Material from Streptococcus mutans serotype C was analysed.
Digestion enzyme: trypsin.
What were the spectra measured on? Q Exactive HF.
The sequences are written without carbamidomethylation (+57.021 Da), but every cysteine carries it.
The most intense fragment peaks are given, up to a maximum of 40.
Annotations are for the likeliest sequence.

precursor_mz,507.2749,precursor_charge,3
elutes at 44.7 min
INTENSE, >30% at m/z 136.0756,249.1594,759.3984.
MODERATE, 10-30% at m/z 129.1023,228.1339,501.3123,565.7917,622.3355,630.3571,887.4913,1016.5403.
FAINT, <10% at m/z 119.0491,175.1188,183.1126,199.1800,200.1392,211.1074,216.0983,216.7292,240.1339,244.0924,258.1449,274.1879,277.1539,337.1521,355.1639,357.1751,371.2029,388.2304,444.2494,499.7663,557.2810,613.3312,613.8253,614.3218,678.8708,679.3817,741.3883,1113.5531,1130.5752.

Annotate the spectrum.
Y immonium at 136.0756, y(1) at 175.1188, internal-LN-CO at 200.1392, internal-NE-CO at 216.0983, internal-LN at 228.1339, internal-EK-H2O at 240.1339, internal-NE at 244.0924, a(2) at 249.1594, internal-EK at 258.1449, y(2) at 274.1879, b(2) at 277.1539, internal-LNE at 357.1751, y(3)-NH3 at 371.2029, y(3) at 388.2304, y(7)^2+ at 444.2494, y(8)-H2O^2+ at 499.7663, y(4) at 501.3123, y(9)-NH3^2+ at 557.2810, y(9)^2+ at 565.7917, y(5)-NH3 at 613.3312, y(10)-NH3^2+ at 613.8253, y(10)-NH3^2+ M+1 at 614.3218, y(10)^2+ at 622.3355, y(5) at 630.3571, y(11)^2+ at 678.8708, y(6)-H2O at 741.3883, y(6) at 759.3984, y(7) at 887.4913, y(8) at 1016.5403, y(9)-NH3 at 1113.5531, y(9) at 1130.5752

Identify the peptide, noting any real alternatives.
YILNEKEELNVR (secure)